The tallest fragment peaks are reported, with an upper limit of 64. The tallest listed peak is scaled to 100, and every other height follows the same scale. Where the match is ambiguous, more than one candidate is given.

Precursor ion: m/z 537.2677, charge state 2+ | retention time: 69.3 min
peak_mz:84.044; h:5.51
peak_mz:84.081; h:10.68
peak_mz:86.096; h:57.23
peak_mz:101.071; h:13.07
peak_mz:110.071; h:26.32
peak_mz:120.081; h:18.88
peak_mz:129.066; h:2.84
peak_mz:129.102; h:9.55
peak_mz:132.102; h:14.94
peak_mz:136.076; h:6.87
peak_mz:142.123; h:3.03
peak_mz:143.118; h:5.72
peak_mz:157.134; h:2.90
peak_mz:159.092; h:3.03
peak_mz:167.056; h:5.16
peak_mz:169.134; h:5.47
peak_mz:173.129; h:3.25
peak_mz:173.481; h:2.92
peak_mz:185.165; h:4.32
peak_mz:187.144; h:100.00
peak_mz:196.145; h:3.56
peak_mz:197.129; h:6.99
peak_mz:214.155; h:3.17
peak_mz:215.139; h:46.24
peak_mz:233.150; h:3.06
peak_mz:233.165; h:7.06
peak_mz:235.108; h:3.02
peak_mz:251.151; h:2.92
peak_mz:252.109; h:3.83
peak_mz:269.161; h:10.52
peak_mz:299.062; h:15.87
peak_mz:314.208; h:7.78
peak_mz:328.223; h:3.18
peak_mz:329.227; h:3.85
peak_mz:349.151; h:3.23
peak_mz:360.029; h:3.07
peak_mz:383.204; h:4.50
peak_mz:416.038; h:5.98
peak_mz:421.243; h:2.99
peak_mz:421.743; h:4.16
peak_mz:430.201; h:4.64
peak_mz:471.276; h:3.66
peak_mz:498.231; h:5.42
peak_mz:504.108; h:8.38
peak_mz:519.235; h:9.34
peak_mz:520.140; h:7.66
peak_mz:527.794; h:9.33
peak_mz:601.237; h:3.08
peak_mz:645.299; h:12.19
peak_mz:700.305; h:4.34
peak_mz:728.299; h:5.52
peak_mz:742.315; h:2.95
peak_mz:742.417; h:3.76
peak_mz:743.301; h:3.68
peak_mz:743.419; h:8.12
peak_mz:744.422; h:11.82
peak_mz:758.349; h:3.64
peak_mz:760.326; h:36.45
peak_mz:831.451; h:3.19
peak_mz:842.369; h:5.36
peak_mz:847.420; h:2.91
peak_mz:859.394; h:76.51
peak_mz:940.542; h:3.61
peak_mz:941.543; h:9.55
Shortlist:
1. TLVDFDNHL - secure, 99%
Calculated mass: 1072.5189 Da
Backbone bonds with an ion: 7 of 8
Protein match: ER membrane protein complex subunit 8 (EMC8, O43402)
Measured neutral mass: 1072.521 Da
Ion assignments:
- immonium L/I, 86.096
- immonium H, 110.071
- immonium F, 120.081
- y1, 132.102
- a2, 187.144
- b2-H2O, 197.129
- b2, 215.139
- y2-H2O, 251.151
- int. NH, 252.109
- y2, 269.161
- b3, 314.208
- y3, 383.204
- y7^2+, 430.201
- y4, 498.231
- y5, 645.299
- y6-H2O, 742.315
- y6-NH3, 743.301
- y6, 760.326
- y7-NH3, 842.369
- y7, 859.394

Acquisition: Species of origin: Homo sapiens. Sample details: run type: fraction series; strain: SK-N-MC expressing HLA-A*02:01; material: cells; health: Ewing sarcoma; treatment: interferon gamma; dose: 100 IU/mL; time: 24 h; extract: HLA class I peptides (bb7.2 immunoprecipitation); fraction: 3. No protease digestion was performed before the peptides were measured. Recorded with HCD fragmentation (instrument: Orbitrap Fusion).